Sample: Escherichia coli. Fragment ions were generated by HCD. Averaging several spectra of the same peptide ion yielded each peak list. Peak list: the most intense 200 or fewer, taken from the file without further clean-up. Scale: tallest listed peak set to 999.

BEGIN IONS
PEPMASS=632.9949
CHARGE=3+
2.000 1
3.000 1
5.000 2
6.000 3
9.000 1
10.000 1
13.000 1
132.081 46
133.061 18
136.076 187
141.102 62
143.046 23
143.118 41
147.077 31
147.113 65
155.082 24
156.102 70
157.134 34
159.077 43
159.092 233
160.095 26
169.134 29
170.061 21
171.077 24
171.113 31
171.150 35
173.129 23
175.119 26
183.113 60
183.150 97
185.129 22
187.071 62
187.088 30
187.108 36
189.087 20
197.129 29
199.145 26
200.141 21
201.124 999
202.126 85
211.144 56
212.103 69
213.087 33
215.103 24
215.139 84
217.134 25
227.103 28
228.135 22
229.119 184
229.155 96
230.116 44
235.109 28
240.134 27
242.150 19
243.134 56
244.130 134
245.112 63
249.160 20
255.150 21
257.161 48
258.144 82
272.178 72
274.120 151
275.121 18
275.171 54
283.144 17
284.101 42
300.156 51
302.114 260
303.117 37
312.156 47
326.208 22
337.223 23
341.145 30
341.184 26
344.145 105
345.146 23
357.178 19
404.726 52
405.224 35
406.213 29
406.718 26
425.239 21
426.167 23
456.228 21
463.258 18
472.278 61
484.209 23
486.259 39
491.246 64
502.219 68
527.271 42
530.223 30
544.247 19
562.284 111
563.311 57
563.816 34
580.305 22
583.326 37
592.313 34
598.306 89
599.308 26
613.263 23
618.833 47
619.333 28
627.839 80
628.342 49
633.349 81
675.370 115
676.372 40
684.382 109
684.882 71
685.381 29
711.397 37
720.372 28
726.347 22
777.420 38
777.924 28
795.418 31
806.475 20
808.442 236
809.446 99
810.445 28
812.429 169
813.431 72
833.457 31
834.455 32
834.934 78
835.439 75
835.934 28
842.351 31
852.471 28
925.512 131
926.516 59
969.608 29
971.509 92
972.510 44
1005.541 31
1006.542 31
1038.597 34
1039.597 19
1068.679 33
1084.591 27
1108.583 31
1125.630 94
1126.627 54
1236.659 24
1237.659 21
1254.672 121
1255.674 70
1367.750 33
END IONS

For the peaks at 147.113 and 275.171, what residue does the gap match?
Gap: 128.058 | Match: glutamine (Q) | Residue mass: 128.059

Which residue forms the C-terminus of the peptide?
Lysine, symbol K.

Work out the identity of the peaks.
147.11 -> y1+, 157.13 -> internal-LA-CO, 159.08 -> internal-AS, 159.09 -> imm W, 160.10 -> imm W M+1, 185.13 -> internal-LA, 201.12 -> a2+, 202.13 -> a2+ M+1, 215.14 -> internal-IE-CO, 229.12 -> b2+, 243.13 -> internal-IE, 257.16 -> y2-H2O+, 258.14 -> y2-NH3+, 274.12 -> internal-DW-CO, 275.12 -> internal-DW-CO M+1, 275.17 -> y2+, 302.11 -> internal-DW, 303.12 -> internal-DW M+1, 344.15 -> b3+, 345.15 -> internal-SEQ, 463.26 -> y8++, 491.25 -> y4+, 530.22 -> b4+, 544.25 -> internal-DWIE, 562.28 -> y5+, 618.83 -> y11-H2O++, 619.33 -> y11-H2O++ M+1, 627.84 -> y11++, 628.34 -> y11++ M+1, 675.37 -> y6+, 676.37 -> y6+ M+1, 684.38 -> y12++, 684.88 -> y12++ M+1, 685.38 -> y12++ M+2, 777.42 -> y13++, 777.92 -> y13++ M+1, 812.43 -> y7+, 813.43 -> y7+ M+1, 834.93 -> y14++, 835.44 -> y14++ M+1, 835.93 -> y14++ M+2, 925.51 -> y8+, 926.52 -> y8+ M+1, 1038.60 -> y9+, 1039.60 -> y9+ M+1, 1125.63 -> y10+, 1126.63 -> y10+ M+1, 1236.66 -> y11-H2O+, 1237.66 -> y11-H2O+ M+1, 1254.67 -> y11+, 1255.67 -> y11+ M+1, 1367.75 -> y12+

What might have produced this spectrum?
DIDWIESILHLASEQK - 99%

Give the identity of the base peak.
Ion: a2+. m/z: 201.124. Corresponds to the first 2 residues (DI), charge 1+, minus CO.

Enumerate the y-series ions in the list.
y1, y2, y4, y5, y6, y7, y8, y9, y10, y11, y12, y13 and y14.

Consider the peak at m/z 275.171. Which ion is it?
m/z: 275.171 | Ion: y2+ | Description: the last 2 residues (QK), charge 1+